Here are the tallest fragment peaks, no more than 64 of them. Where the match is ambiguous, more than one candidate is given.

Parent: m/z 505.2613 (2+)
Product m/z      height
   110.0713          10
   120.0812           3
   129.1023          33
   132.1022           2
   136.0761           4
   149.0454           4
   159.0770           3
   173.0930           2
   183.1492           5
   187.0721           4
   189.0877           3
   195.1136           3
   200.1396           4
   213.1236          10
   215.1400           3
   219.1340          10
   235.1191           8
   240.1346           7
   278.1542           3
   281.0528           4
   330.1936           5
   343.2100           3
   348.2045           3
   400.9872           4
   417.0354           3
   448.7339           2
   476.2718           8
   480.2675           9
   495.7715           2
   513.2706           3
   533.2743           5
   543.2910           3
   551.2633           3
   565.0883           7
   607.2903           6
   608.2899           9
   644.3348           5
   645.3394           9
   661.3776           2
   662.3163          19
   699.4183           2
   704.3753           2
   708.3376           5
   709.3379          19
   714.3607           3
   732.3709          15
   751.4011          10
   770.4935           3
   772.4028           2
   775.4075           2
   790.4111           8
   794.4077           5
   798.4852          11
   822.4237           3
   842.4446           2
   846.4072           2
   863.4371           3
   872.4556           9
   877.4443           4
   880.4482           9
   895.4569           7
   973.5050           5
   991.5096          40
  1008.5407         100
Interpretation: HPIPSEAKM, 99%
Monoisotopic mass: 1008.5063 Da
Precursor error: +1.8 ppm
Share of listed intensity explained: 16%
Bonds covered: 4 of 8
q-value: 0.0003
Source protein: Cyclic AMP-dependent transcription factor ATF-7 (ATF7, P17544)
Residues: 250-258
Organism: Homo sapiens
Measured neutral mass: 1008.508 Da
Residues whose order the peaks leave open: P4-A7, K8-M9
Peak annotations: imm(H) at 110.0713, b2 at 235.1191, y2 at 278.1542, b3-H2O at 330.1936, b3 at 348.2045, y6 at 662.3163, a7 at 704.3753, b7-H2O at 714.3607, b7 at 732.3709, y7 at 775.4075, b8-H2O at 842.4446, y8 at 872.4556
Looks chimeric with: KEFQKESL (2+, m/z 504.77): y1 at 132.1022, y2 at 219.1340, y4 at 476.2718, b4 at 533.2743, y6 at 751.4011, b6 at 790.4111, b7 at 877.4443, y7 at 880.4482

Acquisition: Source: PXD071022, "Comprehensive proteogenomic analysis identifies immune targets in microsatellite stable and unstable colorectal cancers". The sample analysed here came from Homo sapiens. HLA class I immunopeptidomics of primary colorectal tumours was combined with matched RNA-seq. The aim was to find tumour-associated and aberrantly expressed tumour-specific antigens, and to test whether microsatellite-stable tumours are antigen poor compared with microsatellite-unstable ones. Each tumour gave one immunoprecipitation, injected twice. Sample details: material: primary tumor tissue (large intestine); clinical group: colorectal adenocarcinoma; extract: HLA class I peptides (W6/32 immunoprecipitation). Prep note: protease digestion skipped. Instrument = Orbitrap Ascend.